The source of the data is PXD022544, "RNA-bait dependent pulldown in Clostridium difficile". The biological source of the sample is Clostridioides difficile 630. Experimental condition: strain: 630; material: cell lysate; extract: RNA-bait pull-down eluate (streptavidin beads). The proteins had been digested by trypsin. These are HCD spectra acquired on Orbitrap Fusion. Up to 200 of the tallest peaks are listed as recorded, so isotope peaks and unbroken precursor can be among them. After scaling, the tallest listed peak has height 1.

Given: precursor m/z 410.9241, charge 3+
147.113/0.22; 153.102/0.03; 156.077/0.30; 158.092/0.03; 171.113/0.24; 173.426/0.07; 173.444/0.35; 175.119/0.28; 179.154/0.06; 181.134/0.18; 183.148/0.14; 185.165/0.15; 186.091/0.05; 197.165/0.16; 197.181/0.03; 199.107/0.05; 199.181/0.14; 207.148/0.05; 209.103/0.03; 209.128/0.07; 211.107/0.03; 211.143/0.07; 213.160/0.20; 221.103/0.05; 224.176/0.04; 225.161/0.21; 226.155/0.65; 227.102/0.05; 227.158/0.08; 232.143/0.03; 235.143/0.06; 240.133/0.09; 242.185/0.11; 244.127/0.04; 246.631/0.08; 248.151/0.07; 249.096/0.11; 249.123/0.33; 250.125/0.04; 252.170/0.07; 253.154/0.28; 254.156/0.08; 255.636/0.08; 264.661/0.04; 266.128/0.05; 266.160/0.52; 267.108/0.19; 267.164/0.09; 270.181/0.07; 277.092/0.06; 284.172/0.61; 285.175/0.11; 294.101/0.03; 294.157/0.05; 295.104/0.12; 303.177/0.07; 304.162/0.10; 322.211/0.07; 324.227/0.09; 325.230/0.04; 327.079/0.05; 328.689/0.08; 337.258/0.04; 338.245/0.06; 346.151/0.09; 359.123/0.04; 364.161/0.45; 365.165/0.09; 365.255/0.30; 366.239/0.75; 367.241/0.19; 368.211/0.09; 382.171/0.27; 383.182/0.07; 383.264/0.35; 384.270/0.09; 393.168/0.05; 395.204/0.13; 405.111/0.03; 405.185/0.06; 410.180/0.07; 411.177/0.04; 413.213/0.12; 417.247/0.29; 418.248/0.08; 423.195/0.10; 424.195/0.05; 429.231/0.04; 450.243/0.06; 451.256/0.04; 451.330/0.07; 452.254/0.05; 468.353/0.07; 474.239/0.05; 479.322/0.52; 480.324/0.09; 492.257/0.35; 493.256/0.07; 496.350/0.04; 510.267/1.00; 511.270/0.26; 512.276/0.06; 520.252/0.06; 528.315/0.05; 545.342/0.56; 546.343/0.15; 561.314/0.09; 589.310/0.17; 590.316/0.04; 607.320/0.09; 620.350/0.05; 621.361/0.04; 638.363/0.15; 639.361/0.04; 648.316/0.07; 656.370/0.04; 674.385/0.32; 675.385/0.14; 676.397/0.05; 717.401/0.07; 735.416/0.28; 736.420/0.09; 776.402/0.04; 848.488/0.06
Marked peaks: 147.113 -> y1 +K, 284.172 -> y2 +H, 413.213 -> y3 +E, 510.267 -> y4 +P, 255.636 -> y4²⁺, 638.363 -> y5 +K, 735.416 -> y6 +P, 368.211 -> y6²⁺, 171.113 -> b1 +[Acetyl]-K, 270.181 -> b2 +V, 383.264 -> b3 +L, 496.350 -> b4 +L, 266.160 -> y2-H2O, 395.204 -> y3-H2O, 492.257 -> y4-H2O, 246.631 -> y4-H2O²⁺, 620.350 -> y5-H2O, 717.401 -> y6-H2O, 252.170 -> b2-H2O, 253.154 -> b2-NH3, 365.255 -> b3-H2O, 366.239 -> b3-NH3, 479.322 -> b4-NH3, 242.185 -> a2, 468.353 -> a4, 324.227 -> int(LLP), 346.151 -> int(PEH-H2O), 364.161 -> int(PEH), 589.310 -> int(PKPEH), 254.156 -> b2-NH3 M+1, 267.164 -> y2-H2O M+1, 285.175 -> y2 M+1, 325.230 -> int(LLP) M+1, 365.165 -> int(PEH) M+1, 367.241 -> b3-NH3 M+1, 384.270 -> b3 M+1, 480.324 -> b4-NH3 M+1, 493.256 -> y4-H2O M+1, 511.270 -> y4 M+1, 512.276 -> y4 M+2, 590.316 -> int(PKPEH) M+1, 639.361 -> y5 M+1, 736.420 -> y6 M+1
Top hit: [Acetyl]-KVLLPKPEHK
Probability correct: 90%
Modifications: acetylation on the N-terminus; Formula: C58H99N15O14; Theoretical neutral mass: 1229.7496 Da; Precursor mass error: +0.7 ppm; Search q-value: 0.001; Taxon: Clostridioides difficile; Order taken from the database: none